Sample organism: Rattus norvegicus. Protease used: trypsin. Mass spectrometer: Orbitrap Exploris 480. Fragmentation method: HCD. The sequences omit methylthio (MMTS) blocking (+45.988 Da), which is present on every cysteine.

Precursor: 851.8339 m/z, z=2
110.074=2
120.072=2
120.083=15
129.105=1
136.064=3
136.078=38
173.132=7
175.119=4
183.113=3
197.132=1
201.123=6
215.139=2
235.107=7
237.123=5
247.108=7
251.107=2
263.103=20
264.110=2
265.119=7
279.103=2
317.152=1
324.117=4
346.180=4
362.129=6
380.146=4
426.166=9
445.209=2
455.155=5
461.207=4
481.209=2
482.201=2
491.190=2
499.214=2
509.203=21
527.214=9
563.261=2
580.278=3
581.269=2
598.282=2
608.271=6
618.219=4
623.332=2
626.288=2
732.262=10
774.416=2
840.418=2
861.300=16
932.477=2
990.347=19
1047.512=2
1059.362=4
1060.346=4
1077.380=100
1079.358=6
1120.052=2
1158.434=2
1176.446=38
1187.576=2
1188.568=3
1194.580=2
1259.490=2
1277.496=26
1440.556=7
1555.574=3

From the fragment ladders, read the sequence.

The uncharged mass of the precursor at m/z 851.8339 (2+) is 1701.653 Da.

y series, C-terminal residue first, counted from water plus a proton (19.018):
y1 175.119: +156.101 = R
y2 324.117: +148.998 = C(+45.99)
y3 455.155: +131.038 = M
y4 618.219: +163.064 = Y
y5 732.262: +114.043 = N
y6 861.300: +129.038 = E
y7 990.347: +129.047 = E
y8 1077.380: +87.033 = S
y9 1176.446: +99.066 = V
y10 1277.496: +101.050 = T
y11 1440.556: +163.060 = Y
y12 1555.574: +115.018 = D
Subtracting the last y ion from MH+: 147.09 = F

From the N-terminus, the b series, with one proton (1.007) as its origin:
b2 263.103: +262.096 = tentatively C(+45.99) + L/I, or D + F, or M + M, order unknown
b3 426.166: +163.063 = Y
b4 527.214: +101.048 = T
b5 626.288: +99.074 = V

Matched to FDYTVSEENYMCR, 1701.647 Da calc.

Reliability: 99%
What each peak is: 175.119: y1, 183.113: int. TV-H2O, 201.123: int. TV, 235.107: a2, 237.123: int. YT-CO, 247.108: int. YT-H2O, 263.103: b2, 265.119: int. YT, 324.117: y2, 380.146: int. DYT, 426.166: b3, 455.155: y3, 509.203: b4-H2O, 527.214: b4, 598.282: a5, 608.271: b5-H2O, 618.219: y4, 626.288: b5, 732.262: y5, 861.300: y6, 990.347: y7, 1059.362: y8-H2O, 1060.346: y8-NH3, 1077.380: y8, 1158.434: y9-H2O, 1176.446: y9, 1259.490: y10-H2O, 1277.496: y10, 1440.556: y11, 1555.574: y12